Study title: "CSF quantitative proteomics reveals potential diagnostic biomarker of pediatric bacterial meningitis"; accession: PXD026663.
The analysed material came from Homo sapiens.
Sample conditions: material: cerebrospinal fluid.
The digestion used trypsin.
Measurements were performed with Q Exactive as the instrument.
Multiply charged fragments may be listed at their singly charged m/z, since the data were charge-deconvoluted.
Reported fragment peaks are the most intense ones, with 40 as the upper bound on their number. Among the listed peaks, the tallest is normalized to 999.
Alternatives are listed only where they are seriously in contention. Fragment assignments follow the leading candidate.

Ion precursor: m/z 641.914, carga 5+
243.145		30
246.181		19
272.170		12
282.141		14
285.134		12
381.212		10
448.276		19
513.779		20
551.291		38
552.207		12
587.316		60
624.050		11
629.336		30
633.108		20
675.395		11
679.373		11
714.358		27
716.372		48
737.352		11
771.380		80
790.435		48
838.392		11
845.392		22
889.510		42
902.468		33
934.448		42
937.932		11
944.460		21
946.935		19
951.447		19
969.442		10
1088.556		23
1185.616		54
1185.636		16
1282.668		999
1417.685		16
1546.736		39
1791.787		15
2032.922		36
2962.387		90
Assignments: 246.181 -> y2; 448.276 -> y4; 675.395 -> y6; 790.435 -> y7; 513.779 -> y9^2; 587.316 -> y10^2; 1417.685 -> y12; 1546.736 -> y13; 838.392 -> y14^2; 243.145 -> b2; 2032.922 -> b16
Candidate sequences:
1) (+57.02)-GKWERPFEVKDTEEEDFHVDQVTTVK, 0.35
2) GK(+57.02)WERPFEVKDTEEEDFHVDQVTTVK, 0.05
The site of the modification is ambiguous.